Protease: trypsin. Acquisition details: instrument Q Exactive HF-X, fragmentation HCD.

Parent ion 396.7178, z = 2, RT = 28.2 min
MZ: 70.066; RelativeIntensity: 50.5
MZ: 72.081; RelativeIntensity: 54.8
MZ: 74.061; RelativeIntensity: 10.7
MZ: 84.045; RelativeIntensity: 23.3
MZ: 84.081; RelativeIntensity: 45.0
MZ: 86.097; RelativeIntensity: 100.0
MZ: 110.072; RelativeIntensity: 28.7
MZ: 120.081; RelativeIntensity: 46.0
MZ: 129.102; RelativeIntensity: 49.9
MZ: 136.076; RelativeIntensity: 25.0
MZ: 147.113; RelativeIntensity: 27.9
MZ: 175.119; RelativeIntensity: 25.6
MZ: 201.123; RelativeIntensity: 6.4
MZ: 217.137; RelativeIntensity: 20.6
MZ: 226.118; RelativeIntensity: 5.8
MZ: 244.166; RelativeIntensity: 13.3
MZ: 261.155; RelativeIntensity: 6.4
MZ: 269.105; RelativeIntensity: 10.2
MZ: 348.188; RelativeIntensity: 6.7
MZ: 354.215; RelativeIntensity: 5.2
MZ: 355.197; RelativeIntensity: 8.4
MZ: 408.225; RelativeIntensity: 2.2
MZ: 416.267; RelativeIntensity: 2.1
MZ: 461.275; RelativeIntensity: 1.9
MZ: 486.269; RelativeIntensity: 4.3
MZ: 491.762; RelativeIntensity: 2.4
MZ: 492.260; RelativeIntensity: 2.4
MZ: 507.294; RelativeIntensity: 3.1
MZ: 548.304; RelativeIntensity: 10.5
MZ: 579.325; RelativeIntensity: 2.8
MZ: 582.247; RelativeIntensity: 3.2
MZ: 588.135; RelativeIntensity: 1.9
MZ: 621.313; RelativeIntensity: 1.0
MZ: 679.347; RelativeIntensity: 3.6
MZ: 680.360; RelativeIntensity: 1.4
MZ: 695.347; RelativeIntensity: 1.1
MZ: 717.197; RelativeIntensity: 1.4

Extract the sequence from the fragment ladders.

The precursor appears at m/z 396.7178 with charge 2+; its neutral mass is 791.421 Da.

y series, read from the C-terminus, beginning at water plus a proton (19.018):
y1 147.113: +128.095 = K
y2 261.155: +114.042 = N
y3 348.188: +87.033 = S
y4 461.275: +113.087 = L/I
y5 548.304: +87.029 = S
y6 679.347: +131.043 = M
The whole peptide (MH+) lies 113.08 above the last y ion, matching L/I

The match is the peptide IMSLSNK. Its calculated mass is 791.421 Da. The steps do not tell L from I, so the letters chosen there are not shown by the ladders.

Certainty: confident
Assigned peaks:
84.081	immonium K-NH3
86.097	immonium L/I
129.102	y1-H2O
147.113	y1
217.137	a2
261.155	y2
348.188	y3
461.275	y4
548.304	y5
679.347	y6